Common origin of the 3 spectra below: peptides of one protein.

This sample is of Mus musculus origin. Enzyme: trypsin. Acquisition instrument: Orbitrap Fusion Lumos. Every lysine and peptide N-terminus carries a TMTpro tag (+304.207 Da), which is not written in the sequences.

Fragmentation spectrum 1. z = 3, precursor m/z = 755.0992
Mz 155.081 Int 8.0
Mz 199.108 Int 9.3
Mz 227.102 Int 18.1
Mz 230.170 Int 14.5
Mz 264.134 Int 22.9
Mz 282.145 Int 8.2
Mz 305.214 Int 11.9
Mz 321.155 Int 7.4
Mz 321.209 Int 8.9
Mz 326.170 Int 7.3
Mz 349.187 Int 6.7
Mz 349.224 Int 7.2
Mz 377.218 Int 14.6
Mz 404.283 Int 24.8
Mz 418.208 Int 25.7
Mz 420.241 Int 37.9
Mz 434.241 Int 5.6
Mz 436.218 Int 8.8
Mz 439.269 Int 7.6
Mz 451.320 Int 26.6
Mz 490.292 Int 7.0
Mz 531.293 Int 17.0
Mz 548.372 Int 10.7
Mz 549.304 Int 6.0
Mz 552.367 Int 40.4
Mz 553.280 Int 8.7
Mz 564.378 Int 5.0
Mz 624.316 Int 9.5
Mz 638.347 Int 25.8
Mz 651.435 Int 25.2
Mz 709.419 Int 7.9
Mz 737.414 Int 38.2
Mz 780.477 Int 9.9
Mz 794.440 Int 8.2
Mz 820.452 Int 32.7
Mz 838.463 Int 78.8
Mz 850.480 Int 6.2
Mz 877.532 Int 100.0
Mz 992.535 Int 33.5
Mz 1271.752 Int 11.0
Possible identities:
* N(deam)AFVTPGPPSIPEVTK [98%]
Interpreted peaks:
ion	m/z
int PG	155.081
int TP	199.108
int PE	227.102
int PPS-H2O	264.134
int PPS	282.145
intact tag	305.214
int PEV	326.170
int PGPP	349.187
b1	420.241
int PGPPS	436.218
y5 2+	439.269
y1	451.320
int PGPPSI	549.304
y2	552.367
b3	638.347
y3	651.435
a4	709.419
b4	737.414
y4	780.477
b5-H2O	820.452
b5	838.463
y5	877.532
b7	992.535
y9	1271.752

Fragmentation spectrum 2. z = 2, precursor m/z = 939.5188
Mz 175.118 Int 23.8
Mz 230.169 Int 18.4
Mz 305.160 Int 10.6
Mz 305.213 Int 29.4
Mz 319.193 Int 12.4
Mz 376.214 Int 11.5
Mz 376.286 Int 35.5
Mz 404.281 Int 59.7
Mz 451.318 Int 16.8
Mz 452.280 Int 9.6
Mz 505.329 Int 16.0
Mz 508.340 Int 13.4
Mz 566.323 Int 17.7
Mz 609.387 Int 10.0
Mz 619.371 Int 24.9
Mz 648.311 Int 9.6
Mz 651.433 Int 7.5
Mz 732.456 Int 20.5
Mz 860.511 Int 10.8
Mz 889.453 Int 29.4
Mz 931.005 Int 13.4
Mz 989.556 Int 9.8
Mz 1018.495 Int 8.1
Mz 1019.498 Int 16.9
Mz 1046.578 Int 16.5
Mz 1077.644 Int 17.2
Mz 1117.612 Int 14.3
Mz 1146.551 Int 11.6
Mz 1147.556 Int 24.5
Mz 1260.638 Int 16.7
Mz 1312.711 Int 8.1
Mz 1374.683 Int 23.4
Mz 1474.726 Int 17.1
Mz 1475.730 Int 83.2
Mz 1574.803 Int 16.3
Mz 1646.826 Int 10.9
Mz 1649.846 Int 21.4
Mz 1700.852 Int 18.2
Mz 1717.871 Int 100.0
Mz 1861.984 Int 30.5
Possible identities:
* VTNLQEGAIYYFR [90%]
Interpreted peaks:
ion	m/z
y1	175.118
y2-NH3	305.160
intact tag	305.213
a1	376.286
b1	404.281
b2	505.329
b3	619.371
y4	648.311
b4	732.456
b5	860.511
y7	889.453
b6	989.556
y8	1018.495
b7	1046.578
b8	1117.612
y9	1146.551
y12	1474.726

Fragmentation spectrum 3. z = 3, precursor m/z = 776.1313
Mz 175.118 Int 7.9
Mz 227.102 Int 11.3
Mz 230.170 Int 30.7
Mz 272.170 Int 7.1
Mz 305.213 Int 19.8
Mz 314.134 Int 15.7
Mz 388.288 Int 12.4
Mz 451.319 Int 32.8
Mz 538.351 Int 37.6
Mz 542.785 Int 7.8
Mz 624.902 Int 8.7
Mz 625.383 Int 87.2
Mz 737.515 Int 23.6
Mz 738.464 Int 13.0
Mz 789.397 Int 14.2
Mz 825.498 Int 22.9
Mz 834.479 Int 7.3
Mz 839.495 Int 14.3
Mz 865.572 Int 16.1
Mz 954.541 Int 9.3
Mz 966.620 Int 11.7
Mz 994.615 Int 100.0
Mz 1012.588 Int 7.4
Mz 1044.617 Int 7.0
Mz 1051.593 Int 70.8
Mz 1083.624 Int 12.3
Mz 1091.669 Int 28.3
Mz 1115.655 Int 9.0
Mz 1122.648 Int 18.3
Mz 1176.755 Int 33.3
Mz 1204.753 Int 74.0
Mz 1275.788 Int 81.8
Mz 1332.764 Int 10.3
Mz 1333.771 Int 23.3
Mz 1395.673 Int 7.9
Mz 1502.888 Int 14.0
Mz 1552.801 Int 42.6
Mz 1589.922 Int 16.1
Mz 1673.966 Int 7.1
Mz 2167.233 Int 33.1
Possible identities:
* KQEPIAPESISSK [99%]
Interpreted peaks:
ion	m/z
int EP	227.102
intact tag	305.213
int PES	314.134
y1	451.319
y2	538.351
y3	625.383
b1	737.515
y4	738.464
y5	825.498
b2	865.572
y6	954.541
a3	966.620
b3	994.615
y7	1051.593
b4	1091.669
a5	1176.755
b5	1204.753
b6	1275.788
y10	1332.764

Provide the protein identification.
Titin (Ttn, A2ASS6).